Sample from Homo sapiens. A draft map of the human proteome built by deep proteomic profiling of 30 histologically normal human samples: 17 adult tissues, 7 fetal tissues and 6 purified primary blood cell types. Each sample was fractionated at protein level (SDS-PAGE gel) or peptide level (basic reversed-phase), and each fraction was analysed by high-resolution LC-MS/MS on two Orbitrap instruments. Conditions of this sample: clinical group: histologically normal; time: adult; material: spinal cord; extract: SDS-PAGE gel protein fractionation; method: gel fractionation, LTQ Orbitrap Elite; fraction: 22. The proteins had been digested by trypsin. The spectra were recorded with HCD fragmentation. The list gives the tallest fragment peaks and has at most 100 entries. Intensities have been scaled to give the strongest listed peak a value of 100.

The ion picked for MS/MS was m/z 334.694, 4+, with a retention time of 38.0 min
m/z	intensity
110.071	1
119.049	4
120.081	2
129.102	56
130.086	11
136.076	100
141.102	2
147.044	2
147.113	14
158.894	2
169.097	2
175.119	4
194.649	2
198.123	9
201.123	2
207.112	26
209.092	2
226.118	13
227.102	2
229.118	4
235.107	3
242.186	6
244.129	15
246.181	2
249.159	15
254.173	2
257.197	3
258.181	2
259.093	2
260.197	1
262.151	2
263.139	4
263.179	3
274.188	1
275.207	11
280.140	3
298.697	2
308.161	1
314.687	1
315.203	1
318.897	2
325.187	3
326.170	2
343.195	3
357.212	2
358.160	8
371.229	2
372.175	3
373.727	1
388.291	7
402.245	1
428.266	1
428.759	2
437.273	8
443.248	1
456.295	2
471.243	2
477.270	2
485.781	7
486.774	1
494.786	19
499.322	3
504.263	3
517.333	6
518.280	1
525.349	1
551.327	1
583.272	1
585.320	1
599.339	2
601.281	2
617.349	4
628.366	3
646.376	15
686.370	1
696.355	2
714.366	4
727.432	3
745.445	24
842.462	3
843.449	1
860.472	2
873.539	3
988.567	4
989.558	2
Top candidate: AYIN[Deamidated]KVEELKK
Match confidence: almost certain, 99%
Modifications: deamidation on N4
Chemical formula: C61H102N14O19
Matched intensity: 75%
Cleavages seen: 9 of 10
Protein's organism: Homo sapiens
Stretches of unproven order: A1-Y2
Interpreted peaks: 129.102 y1-H2O, 130.086 y1-NH3, 136.076 imm Y, 147.113 y1, 194.649 y3^2, 201.123 internal IN[Deamidated]-CO, 207.112 a2, 229.118 internal IN[Deamidated], 235.107 b2, 242.186 internal LK, 244.129 internal N[Deamidated]K, 257.197 y2-H2O, 258.181 y2-NH3, 259.093 internal EE, 275.207 y2, 314.687 y5-H2O^2, 343.195 internal N[Deamidated]KV, 357.212 internal IN[Deamidated]K, 358.160 internal VEE, 371.229 internal ELK, 372.175 internal EEL, 388.291 y3, 428.266 y7-H2O^2, 428.759 y7-NH3^2, 437.273 y7^2, 471.243 internal VEEL, 485.781 y8-H2O^2, 494.786 y8^2, 499.322 y4-H2O, 517.333 y4, 551.327 y9^2, 628.366 y5-H2O, 646.376 y5, 727.432 y6-H2O, 745.445 y6, 873.539 y7, 988.567 y8